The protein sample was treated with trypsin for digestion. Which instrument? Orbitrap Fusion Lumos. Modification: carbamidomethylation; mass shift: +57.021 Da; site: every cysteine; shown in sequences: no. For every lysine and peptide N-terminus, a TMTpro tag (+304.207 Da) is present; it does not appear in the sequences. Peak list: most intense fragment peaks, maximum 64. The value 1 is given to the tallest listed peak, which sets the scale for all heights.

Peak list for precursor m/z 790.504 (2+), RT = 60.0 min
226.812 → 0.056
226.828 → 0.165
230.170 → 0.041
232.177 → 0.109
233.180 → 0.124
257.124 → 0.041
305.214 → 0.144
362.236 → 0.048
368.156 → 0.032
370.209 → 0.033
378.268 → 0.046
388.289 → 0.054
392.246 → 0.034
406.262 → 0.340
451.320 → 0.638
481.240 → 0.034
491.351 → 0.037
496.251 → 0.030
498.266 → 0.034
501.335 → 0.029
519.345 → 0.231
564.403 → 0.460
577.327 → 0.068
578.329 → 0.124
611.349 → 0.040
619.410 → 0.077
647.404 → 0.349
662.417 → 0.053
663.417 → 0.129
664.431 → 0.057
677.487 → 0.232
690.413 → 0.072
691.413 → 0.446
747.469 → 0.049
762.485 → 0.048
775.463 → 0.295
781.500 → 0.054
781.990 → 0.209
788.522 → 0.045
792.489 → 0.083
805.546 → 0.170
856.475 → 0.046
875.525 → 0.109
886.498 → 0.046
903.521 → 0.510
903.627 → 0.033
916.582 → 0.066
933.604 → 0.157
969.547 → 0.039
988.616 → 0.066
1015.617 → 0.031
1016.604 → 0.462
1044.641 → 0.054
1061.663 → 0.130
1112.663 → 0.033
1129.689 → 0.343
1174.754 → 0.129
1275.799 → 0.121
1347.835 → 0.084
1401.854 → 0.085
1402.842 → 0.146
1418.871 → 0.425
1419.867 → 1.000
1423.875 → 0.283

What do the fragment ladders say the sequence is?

For precursor m/z 790.504 and charge 2+: neutral mass 1578.993 Da.

y series from the C-terminal end, starting value H2O + H+ (19.018):
y1 451.320: +432.302 = K(+304.21)
y2 564.403: +113.083 = L/I
y3 677.487: +113.084 = L/I
y4 805.546: +128.059 = Q
y5 933.604: +128.058 = Q
y6 1061.663: +128.059 = Q
y7 1174.754: +113.091 = L/I
Difference between MH+ and the last y ion: 405.25 = T with the terminal +304.21

b series, reading in from the N-terminus, initial value a proton (1.007):
b1 406.262: +405.255 = T with the terminal +304.21
b2 519.345: +113.083 = L/I
b3 647.404: +128.059 = Q
b4 775.463: +128.059 = Q
b5 903.521: +128.058 = Q
b6 1016.604: +113.083 = L/I
b7 1129.689: +113.085 = L/I
Going from the last b ion to the whole peptide (MH+ minus water): 432.30 = K(+304.21)

Peptide matched to the spectrum: TLQQQIIK, computed mass 1578.995 Da. The steps do not tell L from I, so the letters chosen there are not shown by the ladders.

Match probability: 99%
Peak labels: 257.124 (int(QQ)), 305.214 (cleaved tag), 370.209 (int(LQQ)), 378.268 (a1), 406.262 (b1), 451.320 (y1), 491.351 (a2), 498.266 (int(LQQQ)), 501.335 (b2-H2O), 519.345 (b2), 564.403 (y2), 619.410 (a3), 647.404 (b3), 677.487 (y3), 747.469 (a4), 775.463 (b4), 781.500 (precursor-H2O^2+), 781.990 (precursor-NH3^2+), 788.522 (y4-NH3), 805.546 (y4), 875.525 (a5), 886.498 (b5-NH3), 903.521 (b5), 916.582 (y5-NH3), 933.604 (y5), 988.616 (a6), 1016.604 (b6), 1044.641 (y6-NH3), 1061.663 (y6), 1112.663 (b7-NH3), 1129.689 (b7), 1174.754 (y7)